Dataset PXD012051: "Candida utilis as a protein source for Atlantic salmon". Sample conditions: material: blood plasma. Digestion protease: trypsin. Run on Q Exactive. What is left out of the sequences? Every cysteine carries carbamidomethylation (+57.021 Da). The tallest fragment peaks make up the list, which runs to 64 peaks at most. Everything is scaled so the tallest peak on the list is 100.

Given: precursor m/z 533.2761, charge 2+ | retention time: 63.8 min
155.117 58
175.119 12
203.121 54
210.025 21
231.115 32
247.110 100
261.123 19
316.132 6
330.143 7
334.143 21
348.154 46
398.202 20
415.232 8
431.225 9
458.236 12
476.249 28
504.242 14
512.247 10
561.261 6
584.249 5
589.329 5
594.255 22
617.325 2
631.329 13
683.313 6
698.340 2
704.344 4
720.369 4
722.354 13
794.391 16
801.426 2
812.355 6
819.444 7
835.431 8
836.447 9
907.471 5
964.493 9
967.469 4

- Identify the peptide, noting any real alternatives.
  VMIKPYSPM
Certainty: almost certain
Next best: none in contention

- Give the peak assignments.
  247.11 y2, 203.12 a2, 348.15 int(PYS), 231.12 b2, 476.25 int(KPYS), 594.26 y5, 334.14 y3, 261.12 int(PY), 722.35 y6, 835.43 y7, 819.44 b7, 330.14 int(PYS-H2O), 316.13 y3-H2O, 704.34 y6-H2O, 801.43 b7-H2O